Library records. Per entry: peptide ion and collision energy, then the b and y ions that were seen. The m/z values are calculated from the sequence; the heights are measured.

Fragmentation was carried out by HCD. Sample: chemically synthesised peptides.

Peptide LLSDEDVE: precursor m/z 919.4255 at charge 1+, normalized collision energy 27
148.060	5	y1
227.175	34	b2
247.129	12	y2
314.207	12	b3
362.156	4	y3
429.234	25	b4
491.198	10	y4
558.277	26	b5
606.225	4	y5
673.304	100	b6
693.257	12	y6
772.372	51	b7
806.341	4	y7

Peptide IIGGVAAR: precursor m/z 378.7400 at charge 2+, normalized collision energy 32
175.119	19	y1
227.175	4	b2
246.156	1	y2
317.193	3	y3
416.262	2	y4
473.283	5	y5
530.305	100	y6
643.389	13	y7

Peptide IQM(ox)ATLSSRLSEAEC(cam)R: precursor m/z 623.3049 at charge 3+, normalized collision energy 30
175.119	5	y1
242.150	37	b2
335.150	18	y2
389.185	8	b3
535.229	6	y4
554.264	8	y9++
597.780	33	y10++
654.322	29	y11++
704.846	40	y12++
740.365	79	y13++
751.304	6	y6
813.882	100	y14++
864.388	4	y7
877.912	12	y15++
1004.519	2	b9
1020.489	7	y8

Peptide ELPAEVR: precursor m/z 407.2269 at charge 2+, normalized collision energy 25
175.119	2	y1
243.134	5	b2
274.187	7	y2
286.164	100	y5++
403.230	6	y3
474.267	12	y4
571.320	53	y5

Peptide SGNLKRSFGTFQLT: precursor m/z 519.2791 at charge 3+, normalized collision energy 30
120.066	71	y1
145.061	4	b2
233.150	21	y2
259.104	21	b3
372.188	8	b4
445.746	2	b8++
474.257	3	b9++
500.283	1	b5
508.277	7	y4
524.780	32	b10++
598.315	53	b11++
656.384	3	b6
662.344	100	b12++
718.886	14	b13++
743.416	2	b7
890.484	4	b8
947.506	3	b9
1048.553	4	b10
1195.622	5	b11
1323.680	2	b12

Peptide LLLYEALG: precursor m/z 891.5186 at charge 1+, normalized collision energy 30
189.123	8	y2
227.175	100	b2
260.160	6	y3
340.259	61	b3
389.203	3	y4
503.323	10	b4
552.266	3	y5
632.365	13	b5
703.403	28	b6
816.487	2	b7

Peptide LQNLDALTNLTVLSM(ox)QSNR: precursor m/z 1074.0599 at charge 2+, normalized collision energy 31
175.119	18	y1
242.150	100	b2
289.162	8	y2
356.193	94	b3
376.194	20	y3
469.277	21	b4
504.252	26	y4
584.304	17	b5
651.288	21	y5
655.341	29	b6
738.320	81	y6
768.425	16	b7
851.404	88	y7
869.473	9	b8
950.472	46	y8
983.516	6	b9
1017.518	3	y18++
1051.520	82	y9
1096.600	11	b10
1164.604	36	y10
1197.647	9	b11
1278.647	52	y11
1296.716	3	b12
1379.695	93	y12
1492.779	33	y13
1563.816	21	y14
1678.843	28	y15
1791.927	7	y16
1905.970	8	y17

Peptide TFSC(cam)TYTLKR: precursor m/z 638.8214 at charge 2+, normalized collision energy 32
175.119	18	y1
249.123	34	b2
303.214	6	y2
336.155	6	b3
416.298	6	y3
471.247	10	y7++
514.763	35	y8++
517.346	16	y4
588.298	14	y9++
680.409	25	y5
781.457	35	y6
941.487	29	y7
1028.519	100	y8
1175.588	1	y9

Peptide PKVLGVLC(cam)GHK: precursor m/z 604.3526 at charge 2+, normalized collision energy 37
147.113	34	y1
226.155	100	b2
284.172	28	y2
325.223	68	b3
341.193	25	y3
438.307	9	b4
491.779	3	y9++
495.329	4	b5
501.224	43	y4
555.826	8	y10++
614.308	36	y5
713.376	8	y6
770.398	72	y7
883.482	83	y8
982.550	59	y9
1110.645	9	y10

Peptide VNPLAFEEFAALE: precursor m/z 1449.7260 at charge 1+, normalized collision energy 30
214.119	71	b2
311.171	43	b3
424.255	77	b4
495.293	89	b5
642.361	100	b6
771.404	71	b7
900.446	94	b8
1047.515	79	b9
1118.552	77	b10
1189.589	29	b11

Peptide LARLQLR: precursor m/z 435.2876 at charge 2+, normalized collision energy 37
175.119	100	y1
185.128	18	b2
288.203	9	y2
341.230	23	b3
378.746	17	y6++
416.262	22	y3
529.346	42	y4
582.372	51	b5
695.456	7	b6

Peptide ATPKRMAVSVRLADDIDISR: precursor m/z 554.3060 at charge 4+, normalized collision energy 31
173.092	17	b2
175.119	5	y1
262.151	6	y2
375.235	19	y3
490.262	22	y4
521.297	2	b10++
537.959	1	b15+++
603.346	5	y5
606.328	2	y16+++
649.026	6	y17+++
680.365	7	y12++
681.377	100	y18+++
715.060	2	y19+++
718.373	9	y6
729.899	2	y13++
806.435	2	b15++

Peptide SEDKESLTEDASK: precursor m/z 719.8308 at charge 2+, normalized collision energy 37
147.113	58	y1
217.082	72	b2
234.145	94	y2
305.182	72	y3
332.109	27	b3
420.209	56	y4
445.709	4	b8++
460.204	19	b4
549.251	34	y5
554.280	17	y10++
567.743	3	b10++
589.246	52	b5
611.794	11	y11++
650.299	68	y6
676.278	19	b6
763.383	34	y7
789.362	15	b7
850.415	100	y8
890.410	6	b8
979.458	88	y9
1019.453	4	b9
1107.553	14	y10
1134.480	10	b10
1222.580	18	y11